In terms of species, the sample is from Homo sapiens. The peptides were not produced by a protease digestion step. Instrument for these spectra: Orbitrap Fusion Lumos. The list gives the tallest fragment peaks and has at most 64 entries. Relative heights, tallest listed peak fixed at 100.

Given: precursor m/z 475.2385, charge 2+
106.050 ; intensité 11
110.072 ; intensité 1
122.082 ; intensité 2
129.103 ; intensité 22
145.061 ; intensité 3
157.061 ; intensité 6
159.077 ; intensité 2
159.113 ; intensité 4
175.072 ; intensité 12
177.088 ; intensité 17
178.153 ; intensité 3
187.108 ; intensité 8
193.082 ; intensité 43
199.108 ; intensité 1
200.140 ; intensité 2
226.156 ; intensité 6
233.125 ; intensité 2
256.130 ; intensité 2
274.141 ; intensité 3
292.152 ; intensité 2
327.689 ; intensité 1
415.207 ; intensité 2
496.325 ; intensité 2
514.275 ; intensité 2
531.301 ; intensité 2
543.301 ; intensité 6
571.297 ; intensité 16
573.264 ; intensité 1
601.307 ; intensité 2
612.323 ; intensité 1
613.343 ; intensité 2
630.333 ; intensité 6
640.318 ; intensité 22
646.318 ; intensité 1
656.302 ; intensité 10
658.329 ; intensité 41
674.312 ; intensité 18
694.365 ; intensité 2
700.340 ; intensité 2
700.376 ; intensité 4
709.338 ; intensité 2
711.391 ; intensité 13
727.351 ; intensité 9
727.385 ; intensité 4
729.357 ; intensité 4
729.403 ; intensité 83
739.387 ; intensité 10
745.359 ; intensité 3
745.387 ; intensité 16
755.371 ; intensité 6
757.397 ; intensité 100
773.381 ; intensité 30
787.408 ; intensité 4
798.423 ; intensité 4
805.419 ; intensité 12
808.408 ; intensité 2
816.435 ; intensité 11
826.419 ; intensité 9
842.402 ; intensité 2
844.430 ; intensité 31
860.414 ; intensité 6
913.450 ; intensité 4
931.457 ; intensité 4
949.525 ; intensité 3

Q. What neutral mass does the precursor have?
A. 948.462 Da; that is (m/z − 1.00728) times 2.

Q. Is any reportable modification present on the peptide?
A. No modification to report.

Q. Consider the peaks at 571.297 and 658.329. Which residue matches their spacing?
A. gap=87.032; residue=serine (S); residue mass=87.032

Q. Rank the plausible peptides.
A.
  GSGGRGVSVSS 0.99

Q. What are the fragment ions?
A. 106.05 y1 | 193.08 y2 | 292.15 y3 | 805.42 y9 | 145.06 b2 | 415.21 b5 | 571.30 b7 | 658.33 b8 | 757.40 b9 | 844.43 b10 | 175.07 y2-H2O | 274.14 y3-H2O | 787.41 y9-H2O | 640.32 b8-H2O | 739.39 b9-H2O | 826.42 b10-H2O | 543.30 a7 | 630.33 a8 | 729.40 a9 | 816.44 a10 | 159.11 internal VS-CO | 187.11 internal VS

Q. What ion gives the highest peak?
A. m/z 757.397 represents b9, namely the first 9 residues (GSGGRGVSV), charge 1+.

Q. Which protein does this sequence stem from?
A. Keratin, type I cytoskeletal 19 (KRT19, P08727), residues 39 to 49.